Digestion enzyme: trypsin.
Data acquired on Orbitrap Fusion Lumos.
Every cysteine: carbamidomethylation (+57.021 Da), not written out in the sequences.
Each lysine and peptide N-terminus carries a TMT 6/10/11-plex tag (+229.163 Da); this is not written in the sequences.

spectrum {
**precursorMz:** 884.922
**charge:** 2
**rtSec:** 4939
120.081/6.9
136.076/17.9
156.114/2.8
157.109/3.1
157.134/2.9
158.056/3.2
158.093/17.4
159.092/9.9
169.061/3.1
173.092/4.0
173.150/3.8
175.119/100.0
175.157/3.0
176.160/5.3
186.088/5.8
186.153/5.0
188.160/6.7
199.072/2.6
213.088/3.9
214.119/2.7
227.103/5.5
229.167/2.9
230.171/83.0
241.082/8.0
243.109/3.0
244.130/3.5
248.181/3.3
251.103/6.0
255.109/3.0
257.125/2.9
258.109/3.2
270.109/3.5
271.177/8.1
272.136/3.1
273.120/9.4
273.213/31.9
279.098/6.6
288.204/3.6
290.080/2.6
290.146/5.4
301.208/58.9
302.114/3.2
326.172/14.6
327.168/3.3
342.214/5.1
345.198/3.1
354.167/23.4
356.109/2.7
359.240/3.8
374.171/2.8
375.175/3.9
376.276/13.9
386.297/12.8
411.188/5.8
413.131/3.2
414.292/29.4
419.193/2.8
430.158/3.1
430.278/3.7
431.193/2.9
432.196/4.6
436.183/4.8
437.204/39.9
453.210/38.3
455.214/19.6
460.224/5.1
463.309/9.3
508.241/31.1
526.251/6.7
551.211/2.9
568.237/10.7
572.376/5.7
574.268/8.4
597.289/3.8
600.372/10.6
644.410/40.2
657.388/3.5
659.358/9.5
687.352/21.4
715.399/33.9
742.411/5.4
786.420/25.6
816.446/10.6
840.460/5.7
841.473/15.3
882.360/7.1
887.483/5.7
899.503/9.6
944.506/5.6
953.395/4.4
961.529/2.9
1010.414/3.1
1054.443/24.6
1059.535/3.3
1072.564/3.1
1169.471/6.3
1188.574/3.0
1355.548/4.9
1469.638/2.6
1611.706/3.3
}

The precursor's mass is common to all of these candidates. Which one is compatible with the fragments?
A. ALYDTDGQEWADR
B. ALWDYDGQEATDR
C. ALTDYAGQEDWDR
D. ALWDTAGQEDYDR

D fits best. Matches among the b and y ions: 6 for A, 9 for B, 5 for C and 17 for D.

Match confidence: 0.99
Interpreted peaks: y1 +R 175.119 | y2 +D 290.146 | y3 +Y 453.210 | y4 +D 568.237 | y7 +GQE 882.360 | y8 +A 953.395 | y9 +T 1054.443 | y10 +D 1169.471 | y11 +W 1355.548 | b1 +A 301.208 | b2 +L 414.292 | b3 +W 600.372 | b4 +D 715.399 | b5 +T 816.446 | b6 +A 887.483 | b7 +G 944.506 | b8 +Q 1072.564 | y1-H2O 157.109 | y1-NH3 158.093 | y2-H2O 272.136 | y2-NH3 273.120 | y3-NH3 436.183 | y4-NH3 551.211 | a1 273.213 | a2 386.297 | a3 572.376 | internal-TA 173.092 | internal-GQ 186.088 | internal-DY-CO 251.103 | internal-AGQ 257.125 | internal-QE 258.109 | internal-DY 279.098 | internal-WD 302.114 | internal-GQED 430.158 | immonium Y 136.076 | immonium W 159.092 | cleaved tag 230.171